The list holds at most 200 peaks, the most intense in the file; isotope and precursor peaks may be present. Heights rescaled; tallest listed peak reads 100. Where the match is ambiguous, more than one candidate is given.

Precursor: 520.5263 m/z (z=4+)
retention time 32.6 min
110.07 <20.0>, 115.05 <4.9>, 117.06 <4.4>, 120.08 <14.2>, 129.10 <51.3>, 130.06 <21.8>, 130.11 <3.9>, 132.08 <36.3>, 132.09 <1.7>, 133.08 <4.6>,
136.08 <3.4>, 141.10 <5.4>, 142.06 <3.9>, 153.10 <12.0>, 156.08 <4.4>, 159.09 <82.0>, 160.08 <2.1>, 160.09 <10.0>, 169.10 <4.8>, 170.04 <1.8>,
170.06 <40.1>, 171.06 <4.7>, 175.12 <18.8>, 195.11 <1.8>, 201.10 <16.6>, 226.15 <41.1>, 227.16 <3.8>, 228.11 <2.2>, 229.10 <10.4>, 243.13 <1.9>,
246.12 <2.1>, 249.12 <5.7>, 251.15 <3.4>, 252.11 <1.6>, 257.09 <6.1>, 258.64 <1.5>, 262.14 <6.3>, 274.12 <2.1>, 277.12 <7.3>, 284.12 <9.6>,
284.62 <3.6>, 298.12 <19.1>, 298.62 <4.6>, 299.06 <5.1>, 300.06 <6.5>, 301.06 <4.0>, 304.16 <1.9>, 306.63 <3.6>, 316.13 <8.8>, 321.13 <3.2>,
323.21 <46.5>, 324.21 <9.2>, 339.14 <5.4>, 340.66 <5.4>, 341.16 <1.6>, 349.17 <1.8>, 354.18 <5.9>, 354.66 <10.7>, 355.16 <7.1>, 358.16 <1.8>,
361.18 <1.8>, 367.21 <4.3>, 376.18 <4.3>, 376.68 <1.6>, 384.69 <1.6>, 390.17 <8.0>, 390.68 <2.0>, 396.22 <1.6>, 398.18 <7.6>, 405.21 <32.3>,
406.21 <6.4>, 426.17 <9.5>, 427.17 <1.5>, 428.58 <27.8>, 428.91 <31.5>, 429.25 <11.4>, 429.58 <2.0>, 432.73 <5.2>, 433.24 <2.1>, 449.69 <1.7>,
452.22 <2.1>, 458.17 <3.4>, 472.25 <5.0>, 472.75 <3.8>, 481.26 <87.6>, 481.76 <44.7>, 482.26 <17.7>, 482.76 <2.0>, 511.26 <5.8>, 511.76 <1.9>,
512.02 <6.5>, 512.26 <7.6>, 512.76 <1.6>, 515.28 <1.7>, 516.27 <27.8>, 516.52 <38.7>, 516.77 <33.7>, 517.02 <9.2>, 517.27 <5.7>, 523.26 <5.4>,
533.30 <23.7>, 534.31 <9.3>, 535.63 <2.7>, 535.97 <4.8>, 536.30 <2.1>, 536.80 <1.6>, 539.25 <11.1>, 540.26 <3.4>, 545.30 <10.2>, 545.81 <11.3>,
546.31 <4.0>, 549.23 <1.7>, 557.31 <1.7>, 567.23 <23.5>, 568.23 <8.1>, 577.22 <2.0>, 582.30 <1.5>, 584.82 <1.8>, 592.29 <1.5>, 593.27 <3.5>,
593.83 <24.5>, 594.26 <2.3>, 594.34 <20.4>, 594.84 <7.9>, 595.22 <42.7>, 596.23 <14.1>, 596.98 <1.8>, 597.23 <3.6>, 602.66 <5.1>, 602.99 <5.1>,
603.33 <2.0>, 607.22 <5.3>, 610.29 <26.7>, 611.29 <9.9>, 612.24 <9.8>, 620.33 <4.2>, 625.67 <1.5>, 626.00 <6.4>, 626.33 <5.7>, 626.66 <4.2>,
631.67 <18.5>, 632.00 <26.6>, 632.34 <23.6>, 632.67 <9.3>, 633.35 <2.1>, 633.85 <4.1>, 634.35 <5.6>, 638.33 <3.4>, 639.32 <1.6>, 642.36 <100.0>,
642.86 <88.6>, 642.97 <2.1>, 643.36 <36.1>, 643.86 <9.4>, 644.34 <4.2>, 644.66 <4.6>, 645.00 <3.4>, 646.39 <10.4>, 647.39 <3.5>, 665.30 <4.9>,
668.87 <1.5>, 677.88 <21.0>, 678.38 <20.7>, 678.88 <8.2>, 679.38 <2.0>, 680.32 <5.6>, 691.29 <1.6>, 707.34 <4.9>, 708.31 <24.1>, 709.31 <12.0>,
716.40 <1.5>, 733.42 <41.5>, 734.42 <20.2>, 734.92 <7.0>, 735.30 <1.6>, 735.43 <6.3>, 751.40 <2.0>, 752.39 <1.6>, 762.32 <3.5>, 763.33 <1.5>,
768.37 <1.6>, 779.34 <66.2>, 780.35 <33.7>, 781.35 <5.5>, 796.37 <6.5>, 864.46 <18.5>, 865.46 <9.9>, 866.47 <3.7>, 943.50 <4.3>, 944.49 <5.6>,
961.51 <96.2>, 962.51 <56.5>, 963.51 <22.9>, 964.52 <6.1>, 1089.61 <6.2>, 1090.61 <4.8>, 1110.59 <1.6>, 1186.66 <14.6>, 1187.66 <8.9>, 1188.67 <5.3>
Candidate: WSSNHLAPPKPMSLKTER 99%
PTMs: none
Chemical formula: C92H147N27O26S
Precursor mass error: +1.4 ppm
Fragment matches: 175.12 = y1 | 304.16 = y2 | 405.21 = y3 | 533.30 = y4 | 646.39 = y5 | 733.42 = y6 | 367.21 = y6++ | 864.46 = y7 | 432.73 = y7++ | 961.51 = y8 | 481.26 = y8++ | 1089.61 = y9 | 545.30 = y9++ | 1186.66 = y10 | 593.83 = y10++ | 396.22 = y10+++ | 642.36 = y11++ | 428.58 = y11+++ | 677.88 = y12++ | 535.63 = y14+++ | 602.66 = y16+++ | 631.67 = y17+++ | 274.12 = b2 | 306.63 = b5++ | 796.37 = b7 | 516.27 = b14+++ | 258.64 = y4-NH3++ | 716.40 = y6-NH3 | 943.50 = y8-H2O | 944.49 = y8-NH3 | 472.25 = y8-H2O++ | 584.82 = y10-H2O++ | 633.35 = y11-H2O++ | 668.87 = y12-H2O++ | 458.17 = b4-NH3 | 595.22 = b5-NH3 | 298.12 = b5-NH3++ | 708.31 = b6-NH3 | 354.66 = b6-NH3++ | 779.34 = b7-NH3 | 390.17 = b7-NH3++ | 246.12 = a2 | 141.10 = internal-AP-CO | 169.10 = internal-AP | 195.11 = internal-PP | 201.10 = internal-PM-CO | 226.15 = internal-PK | 229.10 = internal-PM | 251.15 = internal-HL | 252.11 = internal-NH | 316.13 = internal-PMS | 321.13 = internal-SNH-H2O | 323.21 = internal-PPK | 339.14 = internal-SNH | 426.17 = internal-SSNH | 452.22 = internal-SNHL | 557.31 = internal-PMSLK | 638.33 = internal-PPKPMS | 110.07 = H immonium | 159.09 = W immonium | 160.09 = W immonium 13C | 227.16 = internal-PK 13C | 298.62 = b5-NH3++ 13C | 324.21 = internal-PPK 13C | 355.16 = b6-NH3++ 13C | 406.21 = y3 13C | 428.91 = y11+++ 13C | 429.25 = y11+++ 13C2 | 429.58 = y11+++ 13C3 | 433.24 = y7++ 13C | 472.75 = y8-H2O++ 13C | 481.76 = y8++ 13C | 482.26 = y8++ 13C2 | 482.76 = y8++ 13C3 | 534.31 = y4 13C | 535.97 = y14+++ 13C | 536.30 = y14+++ 13C2 | 545.81 = y9++ 13C | 546.31 = y9++ 13C2 | 594.34 = y10++ 13C | 594.84 = y10++ 13C2 | 596.23 = b5-NH3 13C | 597.23 = b5-NH3 13C2 | 602.99 = y16+++ 13C | 603.33 = y16+++ 13C2 | 632.00 = y17+++ 13C | 632.34 = y17+++ 13C2 | 632.67 = y17+++ 13C3 | 642.86 = y11++ 13C | 643.36 = y11++ 13C2 | 643.86 = y11++ 13C3 | 647.39 = y5 13C | 678.38 = y12++ 13C | 678.88 = y12++ 13C2 | 679.38 = y12++ 13C3 | 709.31 = b6-NH3 13C | 734.42 = y6 13C | 735.43 = y6 13C2 | 780.35 = b7-NH3 13C | 781.35 = b7-NH3 13C2 | 865.46 = y7 13C | 866.47 = y7 13C2 | 962.51 = y8 13C | 963.51 = y8 13C2 | 964.52 = y8 13C3 | 1090.61 = y9 13C | 1187.66 = y10 13C | 1188.67 = y10 13C2

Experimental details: The biological material was derived from Homo sapiens. Spectra were acquired by HCD fragmentation.